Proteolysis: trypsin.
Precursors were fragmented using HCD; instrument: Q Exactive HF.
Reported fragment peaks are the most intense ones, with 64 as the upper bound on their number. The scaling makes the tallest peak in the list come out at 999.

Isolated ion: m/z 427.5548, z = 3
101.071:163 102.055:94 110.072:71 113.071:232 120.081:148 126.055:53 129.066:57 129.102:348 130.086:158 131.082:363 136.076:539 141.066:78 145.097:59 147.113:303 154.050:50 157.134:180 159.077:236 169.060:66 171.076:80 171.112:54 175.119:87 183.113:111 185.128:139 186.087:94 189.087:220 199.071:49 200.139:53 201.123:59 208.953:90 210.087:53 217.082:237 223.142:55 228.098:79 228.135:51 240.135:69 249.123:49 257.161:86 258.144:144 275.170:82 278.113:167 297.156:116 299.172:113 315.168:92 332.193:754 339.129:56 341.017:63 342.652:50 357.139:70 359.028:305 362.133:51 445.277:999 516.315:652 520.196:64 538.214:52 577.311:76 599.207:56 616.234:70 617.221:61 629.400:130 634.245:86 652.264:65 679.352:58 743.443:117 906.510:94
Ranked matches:
- GTSEYNLALGQK (99%)
Formula: C55H89N15O20
Theoretical neutral mass: 1279.6408 Da
Precursor error: +1.4 ppm
Intensity explained: 76%
Bonds covered: 9 of 11
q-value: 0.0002
Stretches of unproven order: G1-T2, S3-E4
Fragment assignments: y4 at 445.277 | y3 at 332.193 | y5 at 516.315 | immonium Y at 136.076 | a2 at 131.082 | y1-18 at 129.102 | y1 at 147.113 | int. SE at 217.082 | b2 at 159.077 | int. TS at 189.087 | int. LA-28 at 157.134 | int. YN at 278.113 | immonium Q at 101.071 | y1-17 at 130.086 | y2-17 at 258.144 | int. LA at 185.128 | y6 at 629.400 | y7 at 743.443 | int. NLA at 299.172 | immonium E at 102.055 | y8 at 906.510 | int. GQ at 186.087 | y3-17 at 315.168 | y2-18 at 257.161 | b6-18 at 634.245 | y2 at 275.170 | int. TS-18 at 171.076 | b3-18 at 228.098 | b2-18 at 141.066 | b4-18 at 357.139 | b6 at 652.264 | y4^2 at 223.142 | int. LG at 171.112 | int. NL-28 at 200.139 | b5 at 538.214 | int. NL at 228.135 | int. SE-18 at 199.071